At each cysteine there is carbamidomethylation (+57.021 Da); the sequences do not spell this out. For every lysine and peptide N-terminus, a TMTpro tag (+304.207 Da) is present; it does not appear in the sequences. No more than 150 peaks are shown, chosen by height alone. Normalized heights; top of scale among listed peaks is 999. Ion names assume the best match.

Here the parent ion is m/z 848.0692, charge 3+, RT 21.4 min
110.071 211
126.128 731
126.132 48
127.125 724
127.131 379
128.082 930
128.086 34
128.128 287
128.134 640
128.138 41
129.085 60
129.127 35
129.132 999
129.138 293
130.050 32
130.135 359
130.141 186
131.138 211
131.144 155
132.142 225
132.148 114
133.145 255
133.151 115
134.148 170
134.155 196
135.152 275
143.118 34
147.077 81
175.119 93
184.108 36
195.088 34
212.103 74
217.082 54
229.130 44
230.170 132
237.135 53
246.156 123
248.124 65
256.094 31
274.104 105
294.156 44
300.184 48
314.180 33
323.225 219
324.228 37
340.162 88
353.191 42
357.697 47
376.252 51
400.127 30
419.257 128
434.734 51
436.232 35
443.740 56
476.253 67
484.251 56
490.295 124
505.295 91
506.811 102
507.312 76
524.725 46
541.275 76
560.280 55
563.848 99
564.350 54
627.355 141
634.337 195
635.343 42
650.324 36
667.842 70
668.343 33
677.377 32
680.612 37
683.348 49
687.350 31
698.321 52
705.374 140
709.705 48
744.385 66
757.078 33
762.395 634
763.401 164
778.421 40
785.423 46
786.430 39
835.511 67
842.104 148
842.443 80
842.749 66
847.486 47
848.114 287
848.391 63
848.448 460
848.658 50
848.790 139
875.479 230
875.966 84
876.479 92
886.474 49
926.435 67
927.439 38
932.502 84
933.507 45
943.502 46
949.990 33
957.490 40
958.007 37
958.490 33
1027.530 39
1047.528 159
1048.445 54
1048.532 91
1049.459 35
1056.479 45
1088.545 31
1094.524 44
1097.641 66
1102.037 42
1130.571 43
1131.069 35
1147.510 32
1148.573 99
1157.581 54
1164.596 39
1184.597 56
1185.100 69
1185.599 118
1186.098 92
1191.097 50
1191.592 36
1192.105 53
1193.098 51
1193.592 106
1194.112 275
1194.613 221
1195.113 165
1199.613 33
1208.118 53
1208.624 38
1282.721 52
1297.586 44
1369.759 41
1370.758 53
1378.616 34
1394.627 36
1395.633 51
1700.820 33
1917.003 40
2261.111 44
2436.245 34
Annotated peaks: 147.077 -> y1; 248.124 -> y2; 484.251 -> y4; 541.275 -> y5; 683.348 -> y7; 926.435 -> y9; 1297.586 -> y12; 1394.627 -> y13; 376.252 -> b1; 505.295 -> b2; 634.337 -> b3; 705.374 -> b4; 762.395 -> b5; 875.479 -> b6; 932.502 -> b7; 1047.528 -> b8; 1148.573 -> b9; 744.385 -> b5-H2O; 1130.571 -> b9-H2O; 677.377 -> a4; 847.486 -> a6; 256.094 -> int(GDT-H2O); 274.104 -> int(GDT); 294.156 -> int(GHV); 340.162 -> int(PNQ); 110.071 -> Imm-H; 126.128 -> reporter; 126.132 -> reporter; 127.125 -> reporter; 127.131 -> reporter; 128.128 -> reporter; 128.134 -> reporter; 128.138 -> reporter; 129.127 -> reporter; 129.132 -> reporter; 129.138 -> reporter; 130.135 -> reporter; 130.141 -> reporter; 131.138 -> reporter; 131.144 -> reporter; 132.142 -> reporter; 132.148 -> reporter; 133.145 -> reporter; 133.151 -> reporter; 134.148 -> reporter; 134.155 -> reporter; 135.152 -> reporter; 635.343 -> b3 M+1; 763.401 -> b5 M+1; 876.479 -> b6 M+1; 927.439 -> y9 M+1; 933.507 -> b7 M+1; 1048.532 -> b8 M+1; 1395.633 -> y13 M+1
Leading candidate: AEEAGIGDTPNQEDQAAGHVTQ (99%)
Explained intensity: 56%
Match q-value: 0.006
Protein: Microtubule-associated protein tau (Mapt, P10637)
Residues: 92-113
Species: Mus musculus
Observed mass: 2541.186 Da

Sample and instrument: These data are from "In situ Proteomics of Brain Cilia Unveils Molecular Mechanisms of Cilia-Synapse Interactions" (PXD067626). Material from Mus musculus was analysed. Recorded for this sample: extract: streptavidin-enriched biotinylated proteins; fraction: fraction 1. Proteins were proteolysed with trypsin. Fragmentation used: HCD.